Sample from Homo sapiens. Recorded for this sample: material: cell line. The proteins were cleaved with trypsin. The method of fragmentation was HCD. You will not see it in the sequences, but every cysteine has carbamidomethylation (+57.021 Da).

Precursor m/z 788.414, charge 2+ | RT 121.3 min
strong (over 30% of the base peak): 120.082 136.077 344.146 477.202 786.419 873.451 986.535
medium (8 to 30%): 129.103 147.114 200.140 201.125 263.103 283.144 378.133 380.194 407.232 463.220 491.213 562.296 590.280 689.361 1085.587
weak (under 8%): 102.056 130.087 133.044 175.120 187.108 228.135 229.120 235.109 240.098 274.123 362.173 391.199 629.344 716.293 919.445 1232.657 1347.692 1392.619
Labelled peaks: 120.082 (immonium F), 129.103 (y1-H2O), 130.087 (y1-NH3), 136.077 (immonium Y), 147.114 (y1), 201.125 (a2), 229.120 (b2), 235.109 (DF-CO internal), 263.103 (DF internal), 344.146 (b3), 362.173 (DFV internal), 378.133 (N(deam)DF internal), 380.194 (PGPQ internal), 407.232 (y3), 463.220 (a4), 477.202 (N(deam)DFV internal), 491.213 (b4), 590.280 (b5), 689.361 (y6), 786.419 (y7), 873.451 (y8), 986.535 (y9), 1085.587 (y10), 1232.657 (y11), 1347.692 (y12)
Match: IN(deam)DFVLSPGPQPYK
Estimated confidence: secure, 99%
Modifications: deamidation on N2
Bond coverage: 9 of 13
From protein: Eukaryotic translation initiation factor 2A (EIF2A, Q9BY44)
Position in protein: 170-183
Taxon: Homo sapiens
Measured neutral mass: 1574.813 Da
Order not fixed by the main ion series: I1-N2, G9-Q11, P12-Y13